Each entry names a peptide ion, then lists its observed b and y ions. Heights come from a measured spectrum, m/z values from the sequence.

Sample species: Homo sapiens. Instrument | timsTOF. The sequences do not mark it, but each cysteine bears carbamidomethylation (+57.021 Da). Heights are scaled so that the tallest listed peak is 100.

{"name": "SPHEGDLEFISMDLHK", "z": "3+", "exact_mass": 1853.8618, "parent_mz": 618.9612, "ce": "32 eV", "m_z": [322.15,365.68,397.26,422.22,433.19,451.19,495.76,506.72,512.28,623.24,643.32,730.36,736.33,835.90,843.44,865.37,990.51,1012.44,1119.55], "ab": [21,44,14,81,57,50,22,100,38,19,28,70,39,62,37,85,51,41,67], "annotation": ["b3","y6++","y3","y7++","b8++","b4","y8++","b9++","y4","b6","y5","y6","b7","y14++","y7","b8","y8","b9","y9"]}

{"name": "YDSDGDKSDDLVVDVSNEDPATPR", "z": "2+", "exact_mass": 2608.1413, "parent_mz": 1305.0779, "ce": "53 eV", "m_z": [541.31,653.20,656.34,986.45,1098.39], "ab": [100,31,78,30,41], "annotation": ["y5","b6","y6","y9","b10"]}

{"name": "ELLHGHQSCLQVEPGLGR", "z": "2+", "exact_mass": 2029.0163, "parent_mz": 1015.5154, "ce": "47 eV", "m_z": [493.28,499.30,687.36,727.41,815.42,968.55,1215.61], "ab": [89,97,48,100,30,49,17], "annotation": ["b4","y5","b6","y7","b7","y9","y11"]}

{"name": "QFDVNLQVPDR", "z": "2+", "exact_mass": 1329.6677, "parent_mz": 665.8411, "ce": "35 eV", "m_z": [387.20,391.16,486.27,604.27,614.33,717.36,727.41,841.45,940.52,1055.55], "ab": [50,33,17,12,16,20,47,100,59,68], "annotation": ["y3","b3","y4","b5","y5","b6","y6","y7","y8","y9"]}